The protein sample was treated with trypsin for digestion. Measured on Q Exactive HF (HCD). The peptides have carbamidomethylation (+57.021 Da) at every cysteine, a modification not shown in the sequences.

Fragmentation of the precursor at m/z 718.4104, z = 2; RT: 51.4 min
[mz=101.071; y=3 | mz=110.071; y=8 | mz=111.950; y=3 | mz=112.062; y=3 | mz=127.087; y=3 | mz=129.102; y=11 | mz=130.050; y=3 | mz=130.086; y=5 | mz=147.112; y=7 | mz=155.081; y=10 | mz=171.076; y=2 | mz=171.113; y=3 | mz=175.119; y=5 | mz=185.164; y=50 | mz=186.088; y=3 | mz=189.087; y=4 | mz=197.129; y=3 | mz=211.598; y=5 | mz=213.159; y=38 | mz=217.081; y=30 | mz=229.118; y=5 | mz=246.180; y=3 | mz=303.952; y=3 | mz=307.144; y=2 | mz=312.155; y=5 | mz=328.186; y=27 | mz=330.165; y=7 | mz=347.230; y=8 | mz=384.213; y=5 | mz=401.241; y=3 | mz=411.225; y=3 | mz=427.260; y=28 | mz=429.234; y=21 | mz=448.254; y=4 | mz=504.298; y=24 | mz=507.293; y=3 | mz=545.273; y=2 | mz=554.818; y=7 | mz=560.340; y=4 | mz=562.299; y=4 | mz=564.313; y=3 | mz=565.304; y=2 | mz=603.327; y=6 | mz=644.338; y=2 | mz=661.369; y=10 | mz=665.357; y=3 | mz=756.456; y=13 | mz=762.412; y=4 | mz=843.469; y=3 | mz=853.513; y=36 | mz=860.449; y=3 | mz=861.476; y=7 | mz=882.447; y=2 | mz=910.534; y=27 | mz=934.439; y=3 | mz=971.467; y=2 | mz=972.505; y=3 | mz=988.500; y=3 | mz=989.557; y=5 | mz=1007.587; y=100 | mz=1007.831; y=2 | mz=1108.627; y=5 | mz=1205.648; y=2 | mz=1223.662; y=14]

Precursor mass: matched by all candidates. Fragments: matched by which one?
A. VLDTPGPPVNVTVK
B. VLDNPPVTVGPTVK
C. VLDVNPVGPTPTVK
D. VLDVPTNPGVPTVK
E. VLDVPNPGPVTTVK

Choice A, VLDTPGPPVNVTVK. Matched b and y ions by option: 16 for A, 8 for B, 9 for C, 9 for D and 9 for E.

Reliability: secure, 99%
Fragment ions:
internal PG-CO: 127.087
y1-H2O: 129.102
y1-NH3: 130.086
y1: 147.112
internal PG: 155.081
a2: 185.164
internal DT-CO: 189.087
internal PV: 197.129
b2: 213.159
internal DT: 217.081
internal LD: 229.118
y2: 246.180
internal LDT-H2O: 312.155
b3: 328.186
internal LDT: 330.165
y3: 347.230
a4: 401.241
b4-H2O: 411.225
y8++: 427.260
b4: 429.234
internal PGPPV: 448.254
y10++: 504.298
internal PPVNV: 507.293
y11++: 554.818
y5: 560.340
internal PGPPVN: 562.299
y12-H2O++: 603.327
y7: 756.456
y8: 853.513
y9: 910.534
b10-H2O: 972.505
y10: 1007.587
y11: 1108.627
y12-H2O: 1205.648
y12: 1223.662